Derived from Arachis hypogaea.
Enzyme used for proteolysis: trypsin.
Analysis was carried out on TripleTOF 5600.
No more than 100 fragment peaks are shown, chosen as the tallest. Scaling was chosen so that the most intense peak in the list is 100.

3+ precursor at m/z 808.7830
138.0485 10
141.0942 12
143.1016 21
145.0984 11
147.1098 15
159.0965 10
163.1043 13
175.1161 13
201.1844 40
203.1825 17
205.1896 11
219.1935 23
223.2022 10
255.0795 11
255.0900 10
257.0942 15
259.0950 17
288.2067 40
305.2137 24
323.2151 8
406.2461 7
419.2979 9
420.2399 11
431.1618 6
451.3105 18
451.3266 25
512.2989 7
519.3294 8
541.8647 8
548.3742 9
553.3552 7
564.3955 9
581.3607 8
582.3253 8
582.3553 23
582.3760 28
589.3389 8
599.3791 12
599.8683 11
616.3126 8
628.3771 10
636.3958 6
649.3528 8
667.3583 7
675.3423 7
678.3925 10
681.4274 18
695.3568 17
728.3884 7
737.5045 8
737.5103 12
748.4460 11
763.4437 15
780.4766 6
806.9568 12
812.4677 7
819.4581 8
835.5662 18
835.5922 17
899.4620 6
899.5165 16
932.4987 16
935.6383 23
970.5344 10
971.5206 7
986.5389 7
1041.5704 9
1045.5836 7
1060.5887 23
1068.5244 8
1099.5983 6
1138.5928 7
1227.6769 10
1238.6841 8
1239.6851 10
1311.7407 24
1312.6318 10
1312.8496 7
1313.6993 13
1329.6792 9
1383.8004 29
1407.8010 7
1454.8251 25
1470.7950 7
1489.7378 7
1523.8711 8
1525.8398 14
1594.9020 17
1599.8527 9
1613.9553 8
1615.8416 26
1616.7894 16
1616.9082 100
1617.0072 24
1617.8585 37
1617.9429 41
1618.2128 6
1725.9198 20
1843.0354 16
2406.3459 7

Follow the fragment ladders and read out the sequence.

Precursor record: m/z 808.7830 | charge 3+ | neutral mass 2423.327 Da.

y series, reading in from the C-terminus, initial value water plus a proton (19.018):
y1 451.3105: +432.2927 = K(+304.21)
y2 582.3553: +131.0448 = M
y3 681.4274: +99.0721 = V
y4 812.4677: +131.0403 = M
y5 899.5165: +87.0488 = S
y6 970.5344: +71.0179 = A
y7 1041.5704: +71.0360 = A
y ion 1489.7378: +448.1674 = an unassigned stretch
From the final y ion to the full peptide (MH+): 934.60 = an unassigned stretch

b-ion ladder, read starting at the N-terminus, from a single proton (1.007):
b1 737.5103: +736.5030 = K(+304.21) with the terminal +304.21
b3 935.6383: +198.1280 = possibly V + V
b ion 1383.8004: +448.1621 = an unassigned stretch
b ion 1454.8251: +71.0247 = A

Sequence with mass gaps: (itraq8)-K(itraq8)<198.1280><448.1621>AASMVMK(itraq8).

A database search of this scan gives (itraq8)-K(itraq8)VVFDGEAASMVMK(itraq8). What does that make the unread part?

198.1280 = VV (calculated 198.137)
448.1621 = FDGE (calculated 448.159)
Its calculated mass is 2423.368 Da, and the precursor gives 2423.327.

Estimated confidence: very high, 99%
Peak assignments: tag ion at 305.21, y1 at 451.31, b4^2 at 541.86, y2 at 582.36, b5^2 at 599.38, y3 at 681.43, b1 at 737.51, b9^2 at 763.44, b10^2 at 806.96, y4 at 812.47, y5 at 899.52, b3 at 935.64, y6 at 970.53, y7 at 1041.57, b7 at 1383.80, b8 at 1454.83, y11 at 1489.74, b10-18 at 1594.90, b11-18 at 1725.92, b12 at 1843.04